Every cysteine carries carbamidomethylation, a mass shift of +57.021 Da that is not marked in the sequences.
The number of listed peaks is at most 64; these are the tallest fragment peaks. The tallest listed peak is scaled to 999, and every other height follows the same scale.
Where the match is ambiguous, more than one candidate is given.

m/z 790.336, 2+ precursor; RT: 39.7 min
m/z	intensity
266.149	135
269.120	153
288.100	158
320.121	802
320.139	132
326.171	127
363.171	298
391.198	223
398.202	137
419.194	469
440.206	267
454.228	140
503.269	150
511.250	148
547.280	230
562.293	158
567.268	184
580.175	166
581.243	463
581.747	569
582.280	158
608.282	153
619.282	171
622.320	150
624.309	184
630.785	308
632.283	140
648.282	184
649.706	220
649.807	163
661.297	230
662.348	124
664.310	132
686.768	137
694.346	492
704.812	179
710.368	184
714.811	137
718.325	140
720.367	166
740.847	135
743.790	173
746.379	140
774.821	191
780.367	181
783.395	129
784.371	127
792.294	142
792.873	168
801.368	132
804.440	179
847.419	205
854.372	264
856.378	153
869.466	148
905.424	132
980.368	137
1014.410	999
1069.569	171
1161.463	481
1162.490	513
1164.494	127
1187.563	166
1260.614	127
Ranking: {"DGFVFCCFNGTQK": "99%"}
PTMs: only the fixed ones | Share of listed intensity explained: 37% | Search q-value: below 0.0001 | Protein match: protein O-GlcNAc transferase (CCNA_01164, A0A0H3C799) | Residues: 420-432 | Protein's organism: Caulobacter vibrioides | Observed mass: 1578.657 Da | Order taken from the database: D1-F3, N9-K13
Peaks accounted for: 1014.410 [y8]; 320.121 [b3]; 581.747 [y9²⁺+i]; 694.346 [y6]; 1161.463 [y9]; 419.194 [b4]; 581.243 [y9²⁺]; 630.785 [y10²⁺]; 854.372 [y7]; 547.280 [y5]; 391.198 [a4]

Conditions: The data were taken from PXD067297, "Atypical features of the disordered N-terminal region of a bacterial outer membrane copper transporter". Sample: Caulobacter vibrioides NA1000. Sample conditions: strain: NA1000; medium: PYE. Cleaved with trypsin. Instrument = timsTOF Pro.